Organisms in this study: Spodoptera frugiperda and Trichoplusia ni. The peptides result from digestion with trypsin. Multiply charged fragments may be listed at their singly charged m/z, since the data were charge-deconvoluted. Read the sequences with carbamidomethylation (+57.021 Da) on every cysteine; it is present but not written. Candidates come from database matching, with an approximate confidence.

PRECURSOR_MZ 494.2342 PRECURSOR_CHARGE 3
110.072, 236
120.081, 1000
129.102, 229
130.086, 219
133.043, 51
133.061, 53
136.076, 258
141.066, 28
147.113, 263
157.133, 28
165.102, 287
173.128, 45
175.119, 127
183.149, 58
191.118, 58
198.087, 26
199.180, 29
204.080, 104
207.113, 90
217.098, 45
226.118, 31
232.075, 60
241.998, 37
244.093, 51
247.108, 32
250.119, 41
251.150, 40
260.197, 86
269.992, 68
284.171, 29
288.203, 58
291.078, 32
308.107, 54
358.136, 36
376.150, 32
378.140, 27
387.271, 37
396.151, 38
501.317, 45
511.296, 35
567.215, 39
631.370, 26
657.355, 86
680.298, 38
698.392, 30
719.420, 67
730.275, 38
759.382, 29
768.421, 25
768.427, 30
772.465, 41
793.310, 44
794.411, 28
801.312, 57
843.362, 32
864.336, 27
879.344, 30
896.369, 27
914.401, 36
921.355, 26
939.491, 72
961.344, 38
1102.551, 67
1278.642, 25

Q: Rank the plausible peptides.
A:
1. FCAYGNHEEILK: near certain

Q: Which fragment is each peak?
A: imm(F) 120.08 | y1+ 147.11 | imm(Y) 136.08 | imm(H) 110.07 | y1-H2O+ 129.10 | y1-NH3+ 130.09 | int(CA-CO) 204.08 | y2+ 260.20 | y8+ 939.49 | y9+ 1102.55 | int(CA) 232.08 | b2+ 308.11 | imm(C(cam)) 133.04 | int(HEE) 396.15 | y6+ 768.43 | int(HEE-H2O) 378.14 | y5+ 631.37

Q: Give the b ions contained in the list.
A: b2.

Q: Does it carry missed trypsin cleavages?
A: No missed sites.

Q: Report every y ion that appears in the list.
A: y1, y2, y5, y6, y8 and y9.